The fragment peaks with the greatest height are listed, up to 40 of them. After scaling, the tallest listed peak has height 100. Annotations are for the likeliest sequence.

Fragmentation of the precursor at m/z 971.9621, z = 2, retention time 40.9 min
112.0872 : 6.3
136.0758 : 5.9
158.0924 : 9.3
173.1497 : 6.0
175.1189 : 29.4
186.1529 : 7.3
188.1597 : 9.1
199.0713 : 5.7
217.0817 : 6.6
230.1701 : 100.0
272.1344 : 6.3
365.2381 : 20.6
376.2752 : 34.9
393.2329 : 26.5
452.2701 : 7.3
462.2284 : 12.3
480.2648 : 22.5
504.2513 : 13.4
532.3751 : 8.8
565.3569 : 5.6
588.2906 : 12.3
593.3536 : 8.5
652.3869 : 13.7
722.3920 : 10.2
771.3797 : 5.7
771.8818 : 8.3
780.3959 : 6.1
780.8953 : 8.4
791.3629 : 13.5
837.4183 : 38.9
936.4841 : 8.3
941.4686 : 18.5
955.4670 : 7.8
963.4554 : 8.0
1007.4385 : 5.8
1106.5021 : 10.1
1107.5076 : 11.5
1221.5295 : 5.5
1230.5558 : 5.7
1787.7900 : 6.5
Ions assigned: y1 +R = 175.1189 | y4 +QSN = 504.2513 | y7 +ASE = 791.3629 | y9 +SE = 1007.4385 | y10 +V = 1106.5021 | y11 +D = 1221.5295 | b1 +[TMT6plex]-Y = 393.2329 | b2 +S = 480.2648 | b3 +L = 593.3536 | b4 +E = 722.3920 | b5 +D = 837.4183 | b6 +V = 936.4841 | y1-NH3 = 158.0924 | y2-NH3 = 272.1344 | a1 = 365.2381 | a2 = 452.2701 | a3 = 565.3569 | prec-NH3^2 = 963.4554 | internal-SE-H2O = 199.0713 | internal-SE = 217.0817 | imm. R-NH3 = 112.0872 | imm. Y = 136.0758 | cleaved tag = 230.1701 | y10 M+1 = 1107.5076
Candidate peptides:
  [TMT6plex]-YSLEDVSEASEQSNR: 0.99
Modifications: a TMT 6/10/11-plex tag on the N-terminus
Molecular formula: C77[13C]4H128N21[15N]O33
Calculated mass: 1941.9119 Da
Share of listed intensity explained: 69%
Bonds covered: 9 of 14
Organism: Mus musculus
Precursor neutral mass: 1941.910 Da
Stretches of unproven order: S7-E8, A9-E11, Q12-N14

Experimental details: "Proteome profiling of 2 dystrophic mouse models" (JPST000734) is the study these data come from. Origin (species): Mus musculus. Recorded for this sample: strain: C57BL/6 background; material: tibialis anterior muscle; health: mixed: healthy and Duchenne muscular dystrophy models; time: 16 weeks of age; multiplexed genotypes: wild type, mdx, mdx52 (3 mice each); fraction: IEF fraction 14. The digesting enzyme was trypsin. Acquired on Q Exactive with HCD.